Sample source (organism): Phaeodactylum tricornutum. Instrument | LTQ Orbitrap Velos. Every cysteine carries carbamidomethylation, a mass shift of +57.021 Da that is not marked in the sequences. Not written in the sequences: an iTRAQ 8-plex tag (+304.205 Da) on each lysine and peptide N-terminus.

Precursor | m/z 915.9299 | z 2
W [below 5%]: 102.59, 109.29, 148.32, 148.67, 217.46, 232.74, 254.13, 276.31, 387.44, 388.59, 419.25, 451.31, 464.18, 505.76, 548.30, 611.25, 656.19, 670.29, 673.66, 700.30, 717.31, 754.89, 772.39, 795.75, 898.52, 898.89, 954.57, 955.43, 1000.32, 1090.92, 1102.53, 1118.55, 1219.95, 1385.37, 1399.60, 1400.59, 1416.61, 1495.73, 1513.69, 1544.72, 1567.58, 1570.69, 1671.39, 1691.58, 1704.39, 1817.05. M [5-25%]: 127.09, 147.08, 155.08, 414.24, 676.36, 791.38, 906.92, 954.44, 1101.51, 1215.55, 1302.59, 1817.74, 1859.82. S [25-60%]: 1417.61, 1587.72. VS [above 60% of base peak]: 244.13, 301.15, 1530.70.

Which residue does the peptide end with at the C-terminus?
The residue is glutamine (Q).

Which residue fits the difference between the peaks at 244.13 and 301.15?
The observed gap, 57.02, agrees with the residue mass of glycine (G), 57.02.

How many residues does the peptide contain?
It contains 14 residues.

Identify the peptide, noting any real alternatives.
{"NEGADYFNSDIGPQ": "99%"}

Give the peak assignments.
internal GP-CO 127.09 | y1 147.08 | internal GP 155.08 | y2 244.13 | y3 301.15 | y4 414.24 | b1 419.25 | internal FNSD 464.18 | b2 548.30 | b4 676.36 | b5 791.38 | parent-H2O++ 906.92 | b6 954.44 | b6 13C 955.43 | b7 1101.51 | b7 13C 1102.53 | b8 1215.55 | b9 1302.59 | b10-H2O 1399.60 | b10-NH3 1400.59 | b10 1417.61 | b11 1530.70 | b12-NH3 1570.69 | b12 1587.72

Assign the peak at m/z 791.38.
The peak at m/z 791.38 belongs to b5, i.e. the first 5 residues (NEGAD), charge 1+.

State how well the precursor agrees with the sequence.
Theoretical m/z = 915.9260, thus error = +4.2 ppm.

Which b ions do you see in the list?
b1, b2, b4, b5, b6, b7, b8, b9, b10, b11 and b12.

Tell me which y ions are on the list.
y1, y2, y3 and y4.